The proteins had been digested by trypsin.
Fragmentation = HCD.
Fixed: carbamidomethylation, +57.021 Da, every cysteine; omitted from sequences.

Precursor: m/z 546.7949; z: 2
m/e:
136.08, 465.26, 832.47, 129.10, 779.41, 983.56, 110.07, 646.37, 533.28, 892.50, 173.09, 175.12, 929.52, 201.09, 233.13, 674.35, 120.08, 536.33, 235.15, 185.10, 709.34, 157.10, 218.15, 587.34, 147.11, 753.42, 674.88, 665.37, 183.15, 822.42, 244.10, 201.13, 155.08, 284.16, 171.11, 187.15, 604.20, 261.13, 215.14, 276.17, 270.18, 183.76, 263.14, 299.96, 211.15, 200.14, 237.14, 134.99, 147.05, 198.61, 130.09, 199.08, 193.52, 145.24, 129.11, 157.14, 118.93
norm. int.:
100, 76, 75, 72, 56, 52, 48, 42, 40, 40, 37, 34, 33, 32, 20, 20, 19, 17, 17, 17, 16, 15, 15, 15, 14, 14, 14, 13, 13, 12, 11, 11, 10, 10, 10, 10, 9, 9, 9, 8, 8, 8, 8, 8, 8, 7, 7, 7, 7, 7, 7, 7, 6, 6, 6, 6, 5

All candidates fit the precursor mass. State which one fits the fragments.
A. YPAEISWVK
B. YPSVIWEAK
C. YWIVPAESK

B, namely YPSVIWEAK.

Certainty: confident
Marked peaks: immonium Y = 136.08; y8++ = 465.26; y7+ = 832.47; y1-H2O+ = 129.10; y5+ = 646.37; y4+ = 533.28; y8+ = 929.52; a2+ = 233.13; y2+ = 218.15; y1+ = 147.11; y2-NH3+ = 201.13; int PSV = 284.16; b2+ = 261.13; y2-H2O+ = 200.14; y1-NH3+ = 130.09